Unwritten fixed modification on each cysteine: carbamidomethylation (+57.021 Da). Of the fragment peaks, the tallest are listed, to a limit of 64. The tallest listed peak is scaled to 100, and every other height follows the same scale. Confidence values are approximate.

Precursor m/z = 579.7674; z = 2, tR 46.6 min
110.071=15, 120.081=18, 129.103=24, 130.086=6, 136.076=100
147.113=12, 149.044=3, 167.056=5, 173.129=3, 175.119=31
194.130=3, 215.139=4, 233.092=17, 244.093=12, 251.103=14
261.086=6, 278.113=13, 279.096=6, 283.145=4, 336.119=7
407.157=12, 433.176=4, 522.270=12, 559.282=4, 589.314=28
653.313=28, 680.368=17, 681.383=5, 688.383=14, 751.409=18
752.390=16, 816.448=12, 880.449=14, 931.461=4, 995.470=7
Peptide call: YDQVMSM[+15.9949]IR, high
Modified residues: oxidation on M7; Chemical formula: C48H79N13O16S2; Matched intensity: 60%; Bonds covered: 6 of 8; Residues whose order the peaks leave open: S6-I8
Fragment assignments:
110.071=15 = unknown, 120.081=18 = unknown, 129.103=24 = unknown, 130.086=6 = unknown, 136.076=100 = imm(Y)
147.113=12 = unknown, 149.044=3 = unknown, 167.056=5 = unknown, 173.129=3 = unknown, 175.119=31 = y1
194.130=3 = unknown, 215.139=4 = unknown, 233.092=17 = unknown, 244.093=12 = internal DQ, 251.103=14 = a2
261.086=6 = b2-H2O, 278.113=13 = unknown, 279.096=6 = b2, 283.145=4 = unknown, 336.119=7 = unknown
407.157=12 = b3, 433.176=4 = unknown, 522.270=12 = y4, 559.282=4 = unknown, 589.314=28 = y5-CH4SO
653.313=28 = y5, 680.368=17 = unknown, 681.383=5 = unknown, 688.383=14 = y6-CH4SO, 751.409=18 = unknown
752.390=16 = y6, 816.448=12 = unknown, 880.449=14 = y7, 931.461=4 = unknown, 995.470=7 = y8

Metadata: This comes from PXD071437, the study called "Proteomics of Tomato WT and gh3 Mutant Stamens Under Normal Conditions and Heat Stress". Source organism: Solanum lycopersicum. Experimental condition: strain: Micro-Tom; material: stamens from 10 mm floral buds. The digest was prepared with trypsin. The spectra were recorded on Q Exactive.